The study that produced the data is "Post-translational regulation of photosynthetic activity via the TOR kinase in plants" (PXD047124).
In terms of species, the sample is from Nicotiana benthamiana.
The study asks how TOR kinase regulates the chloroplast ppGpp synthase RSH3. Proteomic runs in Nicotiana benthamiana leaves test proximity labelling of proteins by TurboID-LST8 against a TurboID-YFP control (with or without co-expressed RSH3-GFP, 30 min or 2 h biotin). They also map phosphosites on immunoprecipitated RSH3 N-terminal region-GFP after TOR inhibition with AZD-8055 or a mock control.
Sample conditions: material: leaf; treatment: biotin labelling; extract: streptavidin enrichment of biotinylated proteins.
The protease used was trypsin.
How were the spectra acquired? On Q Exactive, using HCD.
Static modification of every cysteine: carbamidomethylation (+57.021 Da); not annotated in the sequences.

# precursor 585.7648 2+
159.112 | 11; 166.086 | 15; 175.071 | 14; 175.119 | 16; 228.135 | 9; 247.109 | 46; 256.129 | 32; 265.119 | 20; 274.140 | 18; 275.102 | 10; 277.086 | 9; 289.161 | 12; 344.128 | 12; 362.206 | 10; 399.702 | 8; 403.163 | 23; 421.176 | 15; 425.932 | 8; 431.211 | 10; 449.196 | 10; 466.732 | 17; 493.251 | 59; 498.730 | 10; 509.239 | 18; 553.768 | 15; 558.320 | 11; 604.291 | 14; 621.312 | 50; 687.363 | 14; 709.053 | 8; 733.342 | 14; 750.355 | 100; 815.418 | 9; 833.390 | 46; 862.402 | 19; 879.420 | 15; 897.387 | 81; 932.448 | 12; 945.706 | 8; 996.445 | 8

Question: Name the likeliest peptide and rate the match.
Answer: SSVM(+15.99)EQGFNR
ID confidence: 0.99

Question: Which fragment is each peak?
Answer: 175.071: b2; 175.119: y1; 247.109: internal VM(+15.99); 256.129: b3-H2O; 274.140: b3; 277.086: internal M(+15.99)E; 289.161: y2; 403.163: b4-H2O; 421.176: b4; 449.196: y7++; 466.732: y8-CH4SO++; 493.251: y4; 498.730: y8++; 553.768: precursor-CH4SO++; 604.291: y5-NH3; 621.312: y5; 750.355: y6; 833.390: y7-CH4SO; 897.387: y7; 996.445: y8